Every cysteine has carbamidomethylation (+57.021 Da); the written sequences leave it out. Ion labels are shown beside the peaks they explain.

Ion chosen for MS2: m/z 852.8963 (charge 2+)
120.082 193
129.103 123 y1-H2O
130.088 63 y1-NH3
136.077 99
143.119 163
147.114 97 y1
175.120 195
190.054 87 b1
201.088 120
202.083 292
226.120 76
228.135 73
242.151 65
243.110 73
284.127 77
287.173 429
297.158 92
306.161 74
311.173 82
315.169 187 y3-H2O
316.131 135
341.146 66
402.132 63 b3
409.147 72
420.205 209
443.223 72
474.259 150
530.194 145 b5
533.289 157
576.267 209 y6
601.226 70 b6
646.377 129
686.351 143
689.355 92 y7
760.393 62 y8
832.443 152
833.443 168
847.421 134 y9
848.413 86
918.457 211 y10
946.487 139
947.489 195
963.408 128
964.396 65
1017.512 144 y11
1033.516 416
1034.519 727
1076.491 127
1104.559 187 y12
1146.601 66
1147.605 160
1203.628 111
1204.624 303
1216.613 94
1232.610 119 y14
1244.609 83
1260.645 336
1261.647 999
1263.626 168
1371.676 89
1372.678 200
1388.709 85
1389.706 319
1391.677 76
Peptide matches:
* (ac)-M(ox)DPAGASVASAIGGEGEK: 0.99
PTMs: acetylation on the N-terminus and oxidation on M1
Calculated monoisotopic mass: 1703.7672 Da
Error: +6.3 ppm
Explained intensity: 19%
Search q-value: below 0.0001
Order taken from the database: D2-P3, G13-E17

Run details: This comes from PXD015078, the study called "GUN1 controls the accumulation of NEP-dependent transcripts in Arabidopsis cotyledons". This one is from Arabidopsis thaliana. The peptides come from proteins digested with trypsin. MS/MS acquired on Q Exactive.